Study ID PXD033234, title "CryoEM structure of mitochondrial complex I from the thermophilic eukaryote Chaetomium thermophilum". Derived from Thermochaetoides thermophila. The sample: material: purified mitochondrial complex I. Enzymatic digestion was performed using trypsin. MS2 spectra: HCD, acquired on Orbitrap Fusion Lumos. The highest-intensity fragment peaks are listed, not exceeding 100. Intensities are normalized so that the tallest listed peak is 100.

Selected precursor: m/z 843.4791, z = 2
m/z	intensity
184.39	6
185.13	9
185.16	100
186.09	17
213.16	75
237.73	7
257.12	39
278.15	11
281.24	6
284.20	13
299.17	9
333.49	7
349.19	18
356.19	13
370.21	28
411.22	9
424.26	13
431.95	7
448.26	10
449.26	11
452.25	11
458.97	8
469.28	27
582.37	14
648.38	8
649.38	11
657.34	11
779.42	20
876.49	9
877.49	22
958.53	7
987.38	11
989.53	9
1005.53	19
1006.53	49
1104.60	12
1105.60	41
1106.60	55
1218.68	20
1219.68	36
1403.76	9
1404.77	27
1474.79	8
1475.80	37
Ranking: {"VIAGQLVEVESLVAMK": 0.99}
Modified residues: none; Calculated monoisotopic mass: 1684.9433 Da; Matched intensity: 45%; Bond coverage: 10 of 15; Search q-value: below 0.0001; From protein: NADH-ubiquinone oxidoreductase 78 kDa subunit, mitochondrial (CTHT_0005960, G0RYA1); Location: 353-368; Species: Chaetomium thermophilum; Residues whose order the peaks leave open: V1-I2, G4-Q5, V9-E10, S11-L12, M15-K16
Fragment assignments: {"a2": 185.16, "b2": 213.16, "internal AGQ": 257.12, "y2": 278.15, "b3": 284.20, "internal GQL": 299.17, "y3": 349.19, "internal IAGQ": 370.21, "y4": 448.26, "b5-NH3": 452.25, "b5": 469.28, "b6": 582.37, "y6": 648.38, "y8": 876.49, "y9": 1005.53, "y10": 1104.60}